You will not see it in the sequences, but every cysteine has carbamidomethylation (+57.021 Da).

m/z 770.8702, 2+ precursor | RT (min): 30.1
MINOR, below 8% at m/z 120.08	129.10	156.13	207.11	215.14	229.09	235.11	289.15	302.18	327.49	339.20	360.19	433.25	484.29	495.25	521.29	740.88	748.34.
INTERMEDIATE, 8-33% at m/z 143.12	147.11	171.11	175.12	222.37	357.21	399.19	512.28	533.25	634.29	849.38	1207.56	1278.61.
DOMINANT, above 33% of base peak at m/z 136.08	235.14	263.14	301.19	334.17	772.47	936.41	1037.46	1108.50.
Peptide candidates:
1. VYAVATSTNTPCTR (0.99)
Modifications: only the fixed ones
Elemental formula: C64H105N19O23S
Calculated mass: 1539.7351 Da
Precursor error: -6.0 ppm
Intensity explained: 68%
Bond coverage: 10 of 13
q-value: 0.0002
Species: Mus musculus
Neutral mass: 1539.726 Da
Order taken from the database: V1-Y2, P11-T13
Peak labels: 136.08: imm. Y, 143.12: AV-28 internal, 171.11: AV internal, 175.12: y1, 207.11: YA-28 internal, 235.11: YA internal, 235.14: a2, 263.14: b2, 334.17: b3, 433.25: b4, 533.25: y4, 634.29: y5, 748.34: y6, 849.38: y7, 936.41: y8, 1037.46: y9, 1108.50: y10, 1207.56: y11, 1278.61: y12

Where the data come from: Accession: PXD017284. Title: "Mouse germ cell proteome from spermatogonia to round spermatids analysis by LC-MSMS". The origin of the sample is Mus musculus. Recorded for this sample: material: male germ cells; fraction: fraction 4. Proteins were subjected to digestion with trypsin. Instrument = Q Exactive HF; fragmentation = HCD.